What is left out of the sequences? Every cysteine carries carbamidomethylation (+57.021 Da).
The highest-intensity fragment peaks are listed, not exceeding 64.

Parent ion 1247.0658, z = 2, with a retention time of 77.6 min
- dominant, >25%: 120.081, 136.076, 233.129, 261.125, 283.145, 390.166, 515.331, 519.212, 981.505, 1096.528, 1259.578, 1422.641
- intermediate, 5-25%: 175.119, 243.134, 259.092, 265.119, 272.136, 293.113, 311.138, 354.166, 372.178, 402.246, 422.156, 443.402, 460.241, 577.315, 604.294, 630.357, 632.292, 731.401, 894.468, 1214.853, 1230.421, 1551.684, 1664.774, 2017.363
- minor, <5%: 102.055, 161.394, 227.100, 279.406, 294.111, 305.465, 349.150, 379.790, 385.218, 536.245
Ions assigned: {"233.129": "int YP-28", "519.212": "int PYEE", "1422.641": "y11", "136.076": "immonium Y", "515.331": "y4", "390.166": "int PYE", "261.125": "int YP", "981.505": "y8", "1096.528": "y9", "1259.578": "y10", "283.145": "a2", "120.081": "immonium F", "1551.684": "y12", "175.119": "y1", "311.138": "b2", "272.136": "y2-17", "1664.774": "y13", "894.468": "y7", "293.113": "int YE", "632.292": "int PYEEL", "402.246": "y3", "372.178": "int EEL", "265.119": "int YT", "259.092": "int EE", "731.401": "y6", "422.156": "int YEE", "243.134": "int EL", "630.357": "y5", "354.166": "int EEL-18", "102.055": "immonium E", "385.218": "y3-17"}
Best candidate: FYPYEELEYYDSYTDILNR (confidence 0.99)
Modified residues: none
Precursor mass error: +4.4 ppm
Explained intensity: 90%
Bonds covered: 13 of 18
Source protein: Asparagine synthetase domain-containing protein (FUT82_08570, A0A0B7GPN4)
Precursor neutral mass: 2492.117 Da
Order not fixed by the main ion series: F1-Y2, P3-E6, L17-N18

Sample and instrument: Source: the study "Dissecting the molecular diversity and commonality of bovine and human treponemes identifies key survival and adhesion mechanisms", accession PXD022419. Sample conditions: material: cell pellet. The protease here was trypsin. The instrument used was Q Exactive.